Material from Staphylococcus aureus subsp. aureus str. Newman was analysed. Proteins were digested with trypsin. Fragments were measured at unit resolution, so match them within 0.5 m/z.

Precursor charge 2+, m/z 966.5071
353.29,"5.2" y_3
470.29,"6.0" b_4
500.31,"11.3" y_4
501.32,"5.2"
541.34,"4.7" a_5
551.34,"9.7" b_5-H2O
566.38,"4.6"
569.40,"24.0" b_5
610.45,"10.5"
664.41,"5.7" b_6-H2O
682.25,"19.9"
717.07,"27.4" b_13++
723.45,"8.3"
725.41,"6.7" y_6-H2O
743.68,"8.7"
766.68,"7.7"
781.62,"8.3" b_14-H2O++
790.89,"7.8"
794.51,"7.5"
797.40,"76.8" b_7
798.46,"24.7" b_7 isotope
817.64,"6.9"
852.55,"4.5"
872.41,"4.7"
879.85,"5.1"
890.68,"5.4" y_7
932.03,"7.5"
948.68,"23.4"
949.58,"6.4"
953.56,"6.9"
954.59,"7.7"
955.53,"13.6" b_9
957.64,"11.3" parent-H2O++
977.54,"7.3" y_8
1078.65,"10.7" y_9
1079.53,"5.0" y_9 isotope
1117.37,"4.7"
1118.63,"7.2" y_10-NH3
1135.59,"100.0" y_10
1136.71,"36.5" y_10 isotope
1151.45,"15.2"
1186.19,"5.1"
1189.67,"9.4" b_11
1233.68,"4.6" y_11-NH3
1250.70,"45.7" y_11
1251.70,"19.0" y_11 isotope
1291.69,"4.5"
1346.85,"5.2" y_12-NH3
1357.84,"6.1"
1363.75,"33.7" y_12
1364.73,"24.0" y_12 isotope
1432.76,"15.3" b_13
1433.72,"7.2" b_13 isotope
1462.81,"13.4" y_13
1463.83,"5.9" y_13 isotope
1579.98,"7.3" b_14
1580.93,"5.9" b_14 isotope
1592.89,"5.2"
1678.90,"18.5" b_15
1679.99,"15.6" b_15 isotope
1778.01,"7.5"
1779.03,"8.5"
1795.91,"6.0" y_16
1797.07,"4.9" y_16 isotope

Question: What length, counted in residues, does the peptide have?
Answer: Residue count: 17.

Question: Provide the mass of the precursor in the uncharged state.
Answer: Taking the proton mass 1.00728 off the m/z and then multiplying by 2 gives 1931.000 Da.

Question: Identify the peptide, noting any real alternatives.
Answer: K(+8)GFEVLDGTSFNEFVVK(+8)
Estimated confidence: confident, 99%

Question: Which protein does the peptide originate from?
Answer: Probable glycine dehydrogenase (decarboxylating) subunit 1 (gcvPA, P64217), residues 373 to 389.

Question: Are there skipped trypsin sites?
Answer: Zero.

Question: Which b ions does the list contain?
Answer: b4, b5, b7, b9, b11, b13, b14 and b15.